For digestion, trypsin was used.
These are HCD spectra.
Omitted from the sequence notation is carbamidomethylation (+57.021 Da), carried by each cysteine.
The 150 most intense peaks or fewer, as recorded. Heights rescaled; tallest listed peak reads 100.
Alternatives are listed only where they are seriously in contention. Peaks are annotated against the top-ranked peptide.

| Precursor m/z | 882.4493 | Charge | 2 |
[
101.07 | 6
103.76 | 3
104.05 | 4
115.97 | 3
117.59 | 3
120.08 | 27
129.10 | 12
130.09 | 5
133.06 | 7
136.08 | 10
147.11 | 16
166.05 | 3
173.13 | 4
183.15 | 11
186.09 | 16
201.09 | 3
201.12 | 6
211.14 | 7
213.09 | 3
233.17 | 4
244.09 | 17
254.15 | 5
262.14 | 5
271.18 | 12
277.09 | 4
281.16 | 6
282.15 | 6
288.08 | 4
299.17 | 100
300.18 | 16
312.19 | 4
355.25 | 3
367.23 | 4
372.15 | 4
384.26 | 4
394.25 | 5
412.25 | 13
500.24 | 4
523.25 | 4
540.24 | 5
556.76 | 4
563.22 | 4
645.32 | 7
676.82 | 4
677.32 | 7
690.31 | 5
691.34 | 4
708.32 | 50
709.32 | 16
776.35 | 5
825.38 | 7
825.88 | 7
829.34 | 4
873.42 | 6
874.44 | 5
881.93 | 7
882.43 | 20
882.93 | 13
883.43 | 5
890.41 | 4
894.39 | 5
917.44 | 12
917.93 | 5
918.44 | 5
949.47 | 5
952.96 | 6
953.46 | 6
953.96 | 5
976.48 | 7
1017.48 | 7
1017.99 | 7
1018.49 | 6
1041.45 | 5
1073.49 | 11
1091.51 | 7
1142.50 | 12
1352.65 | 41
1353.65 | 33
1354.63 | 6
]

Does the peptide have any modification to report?
Yes, namely deamidation on N15.

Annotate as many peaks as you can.
y(1) = 147.11; y(2) = 262.14; y(4) = 540.24; y(6) = 708.32; y(8) = 894.39; y(9) = 1041.45; y(10) = 1142.50; y(12) = 1352.65; y(12)(2+) = 676.82; b(2) = 186.09; b(3) = 299.17; b(4) = 412.25; y(1)-H2O = 129.10; y(1)-NH3 = 130.09; y(6)-H2O = 690.31; b(3)-H2O = 281.16; b(3)-NH3 = 282.15; b(4)-H2O = 394.25; a(1) = 101.07; a(3) = 271.18; a(4) = 384.26; internal LP-CO = 183.15; internal LP = 211.14; internal DP = 213.09; internal PLT = 312.19; internal PLTFAD = 645.32; imm. F = 120.08; imm. Y = 136.08; b(3) iso1 = 300.18; y(6) iso1 = 709.32; y(12) iso1 = 1353.65

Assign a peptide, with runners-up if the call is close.
QGLLPLTFADPADYN(deam)K (secure, 99%)